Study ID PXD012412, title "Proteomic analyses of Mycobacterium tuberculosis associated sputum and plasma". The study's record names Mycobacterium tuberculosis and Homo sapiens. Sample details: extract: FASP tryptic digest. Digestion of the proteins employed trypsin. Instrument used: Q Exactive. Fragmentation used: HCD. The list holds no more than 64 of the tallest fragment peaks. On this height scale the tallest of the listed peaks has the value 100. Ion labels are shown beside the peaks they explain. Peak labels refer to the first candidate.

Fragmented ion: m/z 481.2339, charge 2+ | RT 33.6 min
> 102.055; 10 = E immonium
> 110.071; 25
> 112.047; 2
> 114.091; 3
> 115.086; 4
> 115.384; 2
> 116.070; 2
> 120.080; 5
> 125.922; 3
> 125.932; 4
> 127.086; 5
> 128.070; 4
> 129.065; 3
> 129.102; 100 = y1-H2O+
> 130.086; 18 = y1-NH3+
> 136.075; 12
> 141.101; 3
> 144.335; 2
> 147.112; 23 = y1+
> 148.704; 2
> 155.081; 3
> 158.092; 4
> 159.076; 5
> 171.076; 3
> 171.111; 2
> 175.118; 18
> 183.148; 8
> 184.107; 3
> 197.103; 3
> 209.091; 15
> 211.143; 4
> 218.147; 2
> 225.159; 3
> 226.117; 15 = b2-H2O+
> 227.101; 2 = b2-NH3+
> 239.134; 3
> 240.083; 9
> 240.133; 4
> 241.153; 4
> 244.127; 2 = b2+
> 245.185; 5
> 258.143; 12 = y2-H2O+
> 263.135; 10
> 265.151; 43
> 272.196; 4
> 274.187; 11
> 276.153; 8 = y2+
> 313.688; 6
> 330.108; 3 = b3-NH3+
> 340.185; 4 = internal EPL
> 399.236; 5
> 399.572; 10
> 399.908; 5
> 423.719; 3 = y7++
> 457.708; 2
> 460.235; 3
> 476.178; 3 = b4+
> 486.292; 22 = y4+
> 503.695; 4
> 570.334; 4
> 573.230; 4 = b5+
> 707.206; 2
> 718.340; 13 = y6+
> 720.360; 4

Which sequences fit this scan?
  DKCEPLEK [almost certain]

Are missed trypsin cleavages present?
The count is 1, after K2.

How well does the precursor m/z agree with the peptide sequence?
m/z (calc) = 481.2366; error = -5.6 ppm.

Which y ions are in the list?
y1, y2, y4, y6 and y7.